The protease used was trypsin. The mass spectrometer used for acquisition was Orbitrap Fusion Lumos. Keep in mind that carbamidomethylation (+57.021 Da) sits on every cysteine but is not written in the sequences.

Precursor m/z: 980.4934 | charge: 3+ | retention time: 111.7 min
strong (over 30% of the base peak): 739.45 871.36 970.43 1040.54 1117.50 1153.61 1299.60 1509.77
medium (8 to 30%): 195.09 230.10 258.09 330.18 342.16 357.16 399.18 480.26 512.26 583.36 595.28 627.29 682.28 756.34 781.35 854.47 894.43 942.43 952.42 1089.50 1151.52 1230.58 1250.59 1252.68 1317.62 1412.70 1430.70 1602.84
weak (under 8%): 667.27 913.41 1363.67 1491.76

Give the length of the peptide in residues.
27 residues long.

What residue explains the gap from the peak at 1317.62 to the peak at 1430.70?
Between the peaks lies a gap of 113.08, matching leucine or isoleucine (L/I), for which the residue mass is 113.08.

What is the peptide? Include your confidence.
GFHGIDEDVFLSLPCVLGEN[Deamidated]GVSHVIK 0.99

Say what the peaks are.
970.43 (b9), 1117.50 (b10), 1509.77 (y14), 871.36 (b8), 1040.54 (y10), 1299.60 (b12-18), 739.45 (y7), 258.09 (int(PC)), 357.16 (int(PCV)), 854.47 (y8), 1317.62 (b12), 1230.58 (b11), 942.43 (a9), 1252.68 (y12), 1430.70 (b13), 583.36 (y5), 399.18 (b4), 627.29 (b6), 195.09 (int(HG)), 512.26 (b5), 230.10 (int(PC-28)), 1089.50 (a10), 342.16 (b3), 952.42 (b9-18), 756.34 (b7), 1491.76 (y14-18)

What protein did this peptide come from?
L-lactate dehydrogenase (g.36672, A0A1B6GJH6, Cuerna arida), residues 298 to 324; it is shared, with other genes numbering 2.

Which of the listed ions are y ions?
y5, y7, y8, y10, y12 and y14.

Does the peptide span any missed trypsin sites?
Count: 0.